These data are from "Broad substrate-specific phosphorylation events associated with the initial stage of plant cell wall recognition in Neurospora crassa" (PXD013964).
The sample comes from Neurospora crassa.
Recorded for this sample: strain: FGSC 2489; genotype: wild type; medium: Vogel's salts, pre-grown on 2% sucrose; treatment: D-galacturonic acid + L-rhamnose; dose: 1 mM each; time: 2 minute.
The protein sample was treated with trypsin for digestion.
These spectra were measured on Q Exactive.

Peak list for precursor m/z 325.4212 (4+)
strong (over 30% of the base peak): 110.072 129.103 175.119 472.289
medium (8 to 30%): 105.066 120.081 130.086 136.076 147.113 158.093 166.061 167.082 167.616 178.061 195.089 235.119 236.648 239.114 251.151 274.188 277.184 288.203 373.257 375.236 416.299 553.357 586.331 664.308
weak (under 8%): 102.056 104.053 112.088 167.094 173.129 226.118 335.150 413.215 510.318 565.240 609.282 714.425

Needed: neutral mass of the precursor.
That works out to 1297.656 Da: (m/z − 1.00728) × 4.

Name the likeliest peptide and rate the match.
SQMTHKNPSLR
How sure: 0.99
Other contenders: none

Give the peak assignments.
104.053: imm(M)
110.072: imm(H)
112.088: imm(R-NH3)
158.093: y1-NH3+
175.119: y1+
236.648: y4++
239.114: internal TH
288.203: y2+
375.236: y3+
472.289: y4+
586.331: y5+
714.425: y6+